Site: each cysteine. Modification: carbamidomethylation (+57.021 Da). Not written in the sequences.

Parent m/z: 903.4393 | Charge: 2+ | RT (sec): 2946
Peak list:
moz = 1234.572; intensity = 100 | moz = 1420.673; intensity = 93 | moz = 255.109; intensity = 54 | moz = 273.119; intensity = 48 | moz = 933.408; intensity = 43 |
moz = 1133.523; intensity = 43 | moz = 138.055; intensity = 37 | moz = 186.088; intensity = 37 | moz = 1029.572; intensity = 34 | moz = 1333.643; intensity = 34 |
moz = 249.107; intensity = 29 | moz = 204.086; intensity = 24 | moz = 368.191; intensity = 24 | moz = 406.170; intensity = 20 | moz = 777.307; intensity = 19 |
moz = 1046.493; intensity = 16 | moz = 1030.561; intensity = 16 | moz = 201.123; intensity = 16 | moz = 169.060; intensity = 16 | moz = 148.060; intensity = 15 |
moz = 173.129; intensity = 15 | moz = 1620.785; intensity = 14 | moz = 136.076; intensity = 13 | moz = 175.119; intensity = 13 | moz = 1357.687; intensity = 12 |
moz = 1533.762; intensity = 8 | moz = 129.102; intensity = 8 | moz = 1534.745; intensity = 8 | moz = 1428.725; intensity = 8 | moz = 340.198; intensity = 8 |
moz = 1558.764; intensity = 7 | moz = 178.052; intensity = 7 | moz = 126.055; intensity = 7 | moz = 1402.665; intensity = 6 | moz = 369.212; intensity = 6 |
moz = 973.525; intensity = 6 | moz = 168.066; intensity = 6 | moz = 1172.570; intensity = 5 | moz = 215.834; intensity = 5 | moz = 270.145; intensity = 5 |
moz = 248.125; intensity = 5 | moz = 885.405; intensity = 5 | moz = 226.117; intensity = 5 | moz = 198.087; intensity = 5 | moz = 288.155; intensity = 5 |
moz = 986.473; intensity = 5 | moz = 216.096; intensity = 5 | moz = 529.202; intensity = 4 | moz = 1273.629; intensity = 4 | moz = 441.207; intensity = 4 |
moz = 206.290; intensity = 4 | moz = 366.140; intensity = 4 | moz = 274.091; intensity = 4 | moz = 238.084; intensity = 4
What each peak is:
* 148.060 = y1
* 169.060 = b2-NH3
* 173.129 = internal SI-CO
* 186.088 = b2
* 198.087 = internal QS-H2O
* 201.123 = internal SI
* 216.096 = internal QS
* 249.107 = y2
* 255.109 = b3-H2O
* 270.145 = internal SIS-H2O
* 273.119 = b3
* 288.155 = internal SIS
* 368.191 = b4-H2O
* 777.307 = y7
* 933.408 = y8
* 1029.572 = b10
* 1046.493 = y9
* 1133.523 = y10
* 1234.572 = y11
* 1333.643 = y12
* 1357.687 = b13
* 1402.665 = y13-H2O
* 1420.673 = y13
* 1428.725 = b14
* 1533.762 = y14
* 1620.785 = y15
Interpretation: GQSISVTSIRPCAAETQ[Deamidated] (confident)
Mods: deamidation on Q17
Explained intensity: 74%
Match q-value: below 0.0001
Organism: Homo sapiens
Measured neutral mass: 1804.864 Da

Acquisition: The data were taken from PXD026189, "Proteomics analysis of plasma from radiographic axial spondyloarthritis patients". Sample species: Homo sapiens. Plasma proteomics of biologic-naive axial spondyloarthritis patients before and during treatment with the TNF inhibitor adalimumab, sampled at baseline, day 3-5, week 2 and week 14. Patients were classified as responders or non-responders by ASAS20 at week 14 to find markers of treatment effect and response. Experimental condition: material: depleted plasma; treatment: adalimumab; clinical group: axial spondyloarthritis, non-responder. The enzyme used for digestion was trypsin. The data come from Q Exactive HF.